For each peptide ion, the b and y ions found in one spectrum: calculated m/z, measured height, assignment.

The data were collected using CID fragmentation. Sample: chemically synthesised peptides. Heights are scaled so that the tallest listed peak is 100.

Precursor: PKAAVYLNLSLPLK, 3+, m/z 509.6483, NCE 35
557.366   100% y5
784.493   45% y7
670.450   35% y6
485.790   26% b9^2+
470.334   25% y4
357.250   24% y3
429.248   22% b8^2+
372.226   21% b7^2+
743.445   17% b7
630.361   17% b6
580.358   15% y10^2+
467.298   15% b5
392.750   14% y7^2+
857.488   12% b8
449.292   12% y8^2+
530.824   9% y9^2+
529.306   8% b10^2+
335.729   8% y6^2+
585.848   7% b11^2+
315.684   4% b6^2+
897.577   3% y8
690.916   3% b13^2+
226.155   3% b2
279.186   2% y5^2+
368.229   2% b4
634.374   2% b12^2+
260.197   1% y2
715.443   1% y13^2+
651.395   1% y12^2+
147.113   1% y1
1057.604   1% b10
970.572   1% b9
297.192   1% b3
234.152   1% b5^2+
1060.640   1% y9
179.128   1% y3^2+
1170.688   1% b11

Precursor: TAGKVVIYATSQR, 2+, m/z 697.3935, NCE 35
937.510   100% y8
838.442   57% y7
725.358   55% y6
1036.579   53% y9
457.277   35% b5
669.429   27% b7
562.294   22% y5
556.345   22% b6
491.257   14% y4
358.208   12% b4
611.351   11% y11^2+
832.493   11% b8
903.530   8% b9
582.840   7% y10^2+
390.210   6% y3
1004.578   4% b10
646.870   3% y12^2+
1221.695   2% y11
1091.609   1% b11
303.178   1% y2
1219.668   1% b12
469.259   1% y8^2+
546.308   1% b11^2+
1164.674   1% y10
610.338   1% b12^2+
230.114   1% b3
452.269   1% b9^2+
416.750   1% b8^2+
335.218   1% b7^2+
363.182   1% y6^2+

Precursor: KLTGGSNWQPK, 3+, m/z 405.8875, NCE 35
558.303   100% y4
400.255   84% b4
244.166   80% y2
336.677   62% y5^2+
372.224   60% y3
422.719   55% b8^2+
486.749   45% b9^2+
544.280   37% y10^2+
544.309   37% b6
487.738   34% y9^2+
279.655   30% y4^2+
457.277   25% b5
329.680   24% b7^2+
658.352   18% b7
242.186   16% b2
343.234   16% b3
672.346   16% y5
437.214   13% y8^2+
272.658   10% b6^2+
380.193   8% y6^2+
147.113   4% y1
844.431   4% b8
229.142   2% b5^2+
186.616   1% y3^2+
972.490   1% b9
172.121   1% b3^2+
759.378   1% y6
873.421   1% y8

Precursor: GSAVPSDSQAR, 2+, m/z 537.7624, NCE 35
760.358   100% y7
315.166   29% b4
380.683   12% y7^2+
216.098   6% b3
430.217   4% y8^2+
663.306   1% y6
859.427   1% y8
461.247   1% y4
465.736   1% y9^2+
576.274   1% y5
614.278   1% b7
412.219   1% b5
499.251   1% b6
900.406   1% b10
246.156   1% y2
374.215   1% y3
829.369   1% b9
509.252   1% y10^2+
175.119   1% y1
930.464   1% y9
701.310   1% b8
332.156   1% y6^2+

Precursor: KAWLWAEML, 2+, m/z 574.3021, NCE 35
508.755   100% b8^2+
885.462   67% b7
685.382   60% b5
1016.502   58% b8
499.303   49% b4
443.235   38% b7^2+
463.222   34% y4
263.142   33% y2
649.301   25% y5
756.419   19% b6
762.385   11% y6
386.219   7% b3
1019.502   6% y8
392.185   6% y3
343.195   3% b5^2+
200.139   3% b2
948.465   3% y7
250.155   1% b4^2+